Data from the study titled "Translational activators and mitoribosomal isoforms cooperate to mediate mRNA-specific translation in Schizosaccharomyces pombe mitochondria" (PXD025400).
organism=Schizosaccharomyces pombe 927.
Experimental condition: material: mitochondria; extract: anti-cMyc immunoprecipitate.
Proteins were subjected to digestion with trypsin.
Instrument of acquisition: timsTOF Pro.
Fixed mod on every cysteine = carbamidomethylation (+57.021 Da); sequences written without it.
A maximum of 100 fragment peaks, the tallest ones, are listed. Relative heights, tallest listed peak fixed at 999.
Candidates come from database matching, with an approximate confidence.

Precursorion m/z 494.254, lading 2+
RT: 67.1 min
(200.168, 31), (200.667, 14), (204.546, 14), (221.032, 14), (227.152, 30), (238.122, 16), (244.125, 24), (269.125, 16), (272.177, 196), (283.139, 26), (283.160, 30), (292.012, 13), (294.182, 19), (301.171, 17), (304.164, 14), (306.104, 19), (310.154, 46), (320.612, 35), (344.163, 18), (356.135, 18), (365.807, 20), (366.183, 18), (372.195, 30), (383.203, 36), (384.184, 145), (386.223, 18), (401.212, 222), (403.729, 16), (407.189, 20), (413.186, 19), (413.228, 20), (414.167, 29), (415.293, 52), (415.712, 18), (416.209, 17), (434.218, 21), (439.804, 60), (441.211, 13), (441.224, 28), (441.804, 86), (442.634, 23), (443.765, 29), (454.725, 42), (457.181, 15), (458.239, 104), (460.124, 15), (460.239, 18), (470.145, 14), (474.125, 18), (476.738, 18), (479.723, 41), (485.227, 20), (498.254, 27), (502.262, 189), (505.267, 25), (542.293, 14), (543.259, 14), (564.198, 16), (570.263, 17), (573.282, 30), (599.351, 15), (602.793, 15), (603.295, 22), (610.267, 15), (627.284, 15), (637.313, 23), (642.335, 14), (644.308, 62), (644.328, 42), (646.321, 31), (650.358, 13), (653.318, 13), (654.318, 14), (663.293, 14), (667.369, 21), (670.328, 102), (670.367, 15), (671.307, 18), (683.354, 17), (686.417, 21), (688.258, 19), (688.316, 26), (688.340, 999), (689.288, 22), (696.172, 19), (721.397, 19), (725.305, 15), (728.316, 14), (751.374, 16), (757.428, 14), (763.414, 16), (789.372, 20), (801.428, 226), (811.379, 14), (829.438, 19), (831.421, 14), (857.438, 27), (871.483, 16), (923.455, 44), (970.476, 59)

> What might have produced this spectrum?
WIWTPER
Confidence: 0.99

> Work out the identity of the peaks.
{"272.177": "a(2)", "304.164": "y(2)", "383.203": "y(3)-H2O", "384.184": "y(3)-NH3", "401.212": "y(3)", "485.227": "y(4)-NH3", "502.262": "y(4)", "670.328": "y(5)-H2O", "671.307": "y(5)-NH3", "688.340": "y(5)", "801.428": "y(6)"}

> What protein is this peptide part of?
Uncharacterized dipeptidase C3A11.10c (SPAC3A11.10c, O14124), residues 46 to 52.

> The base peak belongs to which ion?
The peak at m/z 688.340 is assigned to y(5), which represents the last 5 residues (WTPER), charge 1+.

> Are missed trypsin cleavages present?
The peptide contains none.

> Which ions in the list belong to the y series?
y2, y3, y4, y5 and y6.